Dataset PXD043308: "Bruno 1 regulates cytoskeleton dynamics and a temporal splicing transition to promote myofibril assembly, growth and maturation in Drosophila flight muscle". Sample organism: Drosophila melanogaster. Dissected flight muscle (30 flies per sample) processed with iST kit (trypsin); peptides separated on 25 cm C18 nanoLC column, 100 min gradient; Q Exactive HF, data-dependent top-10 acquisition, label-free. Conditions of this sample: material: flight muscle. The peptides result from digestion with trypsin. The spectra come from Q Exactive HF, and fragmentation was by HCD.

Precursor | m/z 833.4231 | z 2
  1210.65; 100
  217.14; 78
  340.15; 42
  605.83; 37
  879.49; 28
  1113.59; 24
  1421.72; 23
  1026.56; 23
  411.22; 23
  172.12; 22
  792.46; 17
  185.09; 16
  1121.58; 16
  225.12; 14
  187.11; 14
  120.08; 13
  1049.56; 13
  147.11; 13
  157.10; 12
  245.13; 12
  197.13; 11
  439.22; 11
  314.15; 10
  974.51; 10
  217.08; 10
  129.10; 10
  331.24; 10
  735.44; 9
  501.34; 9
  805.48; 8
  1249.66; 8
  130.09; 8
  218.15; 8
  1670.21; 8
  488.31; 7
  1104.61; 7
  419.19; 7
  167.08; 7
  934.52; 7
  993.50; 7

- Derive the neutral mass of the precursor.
  M = (m/z − 1.00728) × 2 = 1664.832 Da.

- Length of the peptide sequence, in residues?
  15 residues in total.

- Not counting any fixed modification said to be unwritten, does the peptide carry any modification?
  Negative.

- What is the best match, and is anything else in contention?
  {"MIGDSLDEAFVDLIK": "99%"}

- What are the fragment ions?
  {"147.11": "y1 +K", "488.31": "y4 +DLI", "805.48": "y7 +AFV", "934.52": "y8 +E", "1049.56": "y9 +D", "1249.66": "y11 +SL", "1421.72": "y13 +GD", "245.13": "b2 +MI", "129.10": "y1-H2O", "130.09": "y1-NH3", "217.14": "a2", "120.08": "imm(F)"}

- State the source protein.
  Tropomyosin-1, isoforms 33/34 (Tm1, P49455), residues 269 to 283.